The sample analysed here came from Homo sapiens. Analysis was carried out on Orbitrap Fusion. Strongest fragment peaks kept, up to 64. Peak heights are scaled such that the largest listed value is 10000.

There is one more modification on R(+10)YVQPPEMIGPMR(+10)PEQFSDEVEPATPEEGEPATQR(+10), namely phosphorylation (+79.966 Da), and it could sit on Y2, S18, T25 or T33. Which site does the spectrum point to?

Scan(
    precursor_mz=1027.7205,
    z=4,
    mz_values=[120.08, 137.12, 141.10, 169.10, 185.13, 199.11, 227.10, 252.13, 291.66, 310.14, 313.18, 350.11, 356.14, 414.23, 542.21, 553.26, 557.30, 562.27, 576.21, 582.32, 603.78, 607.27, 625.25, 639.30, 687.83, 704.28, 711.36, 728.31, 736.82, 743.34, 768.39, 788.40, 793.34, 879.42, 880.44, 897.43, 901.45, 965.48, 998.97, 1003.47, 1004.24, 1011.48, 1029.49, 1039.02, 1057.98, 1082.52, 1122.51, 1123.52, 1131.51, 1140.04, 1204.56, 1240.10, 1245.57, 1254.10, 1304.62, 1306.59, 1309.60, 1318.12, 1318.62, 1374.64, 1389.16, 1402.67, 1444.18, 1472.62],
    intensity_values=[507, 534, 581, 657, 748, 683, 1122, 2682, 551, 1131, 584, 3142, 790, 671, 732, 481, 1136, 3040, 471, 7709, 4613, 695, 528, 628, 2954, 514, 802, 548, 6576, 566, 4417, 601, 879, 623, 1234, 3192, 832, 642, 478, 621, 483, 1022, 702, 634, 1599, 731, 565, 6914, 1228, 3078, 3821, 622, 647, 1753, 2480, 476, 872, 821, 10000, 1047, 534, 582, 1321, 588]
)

Take y13(2+) at 736.82, b20(2+) at 1204.56 and b22(2+) at 1318.62: this evidence fits T25 and not S18. For y7 at 768.39, y8 at 897.43 and y10 at 1123.52, T25 gives a match and placement on T33 gives none. Modification at T25 explains b19(2+) at 1140.04, b21(2+) at 1254.10 and b22(2+) at 1318.62; modification at Y2 does not. The position is T25, as in R(+10)YVQPPEMIGPMR(+10)PEQFSDEVEPAT(ph)PEEGEPATQR(+10).

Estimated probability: 0.99
Identified fragments: y1 = 185.13; y2 = 313.18; y3 = 414.23; y5 = 582.32; y5(2+) = 291.66; y6 = 711.36; y7 = 768.39; y8 = 897.43; y10 = 1123.52; y10(2+) = 562.27; y13 = 1472.62; y13(2+) = 736.82; b4 = 557.30; b8 = 1011.48; b13(2+) = 788.40; b15(2+) = 901.45; b16(2+) = 965.48; b17(2+) = 1039.02; b18(2+) = 1082.52; b19(2+) = 1140.04; b20(2+) = 1204.56; b21(2+) = 1254.10; b22(2+) = 1318.62; b22(3+) = 879.42; b24(2+) = 1402.67; y3-NH3(2+) = 199.11; y10-H2O(2+) = 553.26; y11-H3PO4(2+) = 603.78; y12-H3PO4(2+) = 639.30; y13-H3PO4 = 1374.64; y13-H3PO4(2+) = 687.83; b22-H2O(2+) = 1309.60; b25-H3PO4(2+) = 1444.18; int PA-CO = 141.10; int PA = 169.10; int PE = 227.10; int PAT(ph) = 350.11; int PEE = 356.14; int PEEGE = 542.21; int PAT(ph)PE = 576.21; int PEQFSD = 704.28; imm. F = 120.08